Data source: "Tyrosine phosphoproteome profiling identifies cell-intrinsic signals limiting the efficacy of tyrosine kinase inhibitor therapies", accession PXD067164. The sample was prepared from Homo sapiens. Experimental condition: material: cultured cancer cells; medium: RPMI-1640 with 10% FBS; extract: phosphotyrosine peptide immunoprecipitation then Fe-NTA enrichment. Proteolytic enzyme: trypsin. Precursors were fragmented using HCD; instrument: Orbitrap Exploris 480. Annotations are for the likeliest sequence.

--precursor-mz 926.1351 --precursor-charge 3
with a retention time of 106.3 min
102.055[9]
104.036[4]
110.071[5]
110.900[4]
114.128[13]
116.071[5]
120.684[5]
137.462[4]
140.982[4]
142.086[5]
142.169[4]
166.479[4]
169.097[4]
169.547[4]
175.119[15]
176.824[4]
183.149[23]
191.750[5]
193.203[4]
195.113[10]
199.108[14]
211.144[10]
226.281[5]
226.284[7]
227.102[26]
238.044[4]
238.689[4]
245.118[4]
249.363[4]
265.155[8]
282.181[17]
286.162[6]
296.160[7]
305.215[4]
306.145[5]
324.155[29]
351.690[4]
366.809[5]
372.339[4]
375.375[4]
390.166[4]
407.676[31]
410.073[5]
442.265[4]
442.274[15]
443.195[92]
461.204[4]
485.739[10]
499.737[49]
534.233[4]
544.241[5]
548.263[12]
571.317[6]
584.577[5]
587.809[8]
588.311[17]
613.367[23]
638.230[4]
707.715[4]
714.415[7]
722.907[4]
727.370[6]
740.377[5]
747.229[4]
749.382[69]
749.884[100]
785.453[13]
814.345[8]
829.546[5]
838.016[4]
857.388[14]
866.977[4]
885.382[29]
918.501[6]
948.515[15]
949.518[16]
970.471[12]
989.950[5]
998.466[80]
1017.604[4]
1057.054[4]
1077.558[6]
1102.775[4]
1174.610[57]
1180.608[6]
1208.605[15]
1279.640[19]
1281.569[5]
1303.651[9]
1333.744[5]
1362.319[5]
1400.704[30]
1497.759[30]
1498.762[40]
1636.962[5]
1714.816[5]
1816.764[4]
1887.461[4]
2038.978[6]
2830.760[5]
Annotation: y_1 = 175.119, y_5 = 613.367, y_6 = 714.415, y_7 = 785.453, y_8 = 948.515, y_9 = 1077.558, y_10 = 1174.610, y_10²⁺ = 587.809, y_11 = 1303.651, y_12 = 1400.704, y_13 = 1497.759, y_13²⁺ = 749.382, b_1 = 442.274, b_2 = 571.317, b_2²⁺ = 286.162, b_3 = 814.345, b_3²⁺ = 407.676, b_4 = 885.382, b_4²⁺ = 443.195, b_5 = 998.466, b_5²⁺ = 499.737, b_6²⁺ = 548.263, b_7 = 1208.605, b_8 = 1279.640, y_13-H2O²⁺ = 740.377, a_4 = 857.388, a_5 = 970.471, a_7 = 1180.608, int. AP = 169.097, int. LP-CO = 183.149, int. PP = 195.113, int. TP = 199.108, int. LP = 211.144, int. PE = 227.102, int. ALP = 282.181, int. PPE-H2O = 306.145, int. PPE = 324.155, int. PEY = 390.166, int. PEYA = 461.204, immonium E = 102.055, immonium H = 110.071, tag ion = 305.215, y_13²⁺ isotope = 749.884, y_8 isotope = 949.518, y_13 isotope = 1498.762
Peptide candidates:
#1 (tmtpro)-HEY(ph)ALPLAPPEPEYATPIVER	99%
PTMs: a TMTpro tag on the N-terminus and phosphorylation on Y3; Elemental formula: C119[13C]7H192N27[15N]2O39P; Calculated mass: 2775.3845 Da; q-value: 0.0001; Taxon: Homo sapiens; Precursor neutral mass: 2775.383 Da; Order taken from the database: P17-E20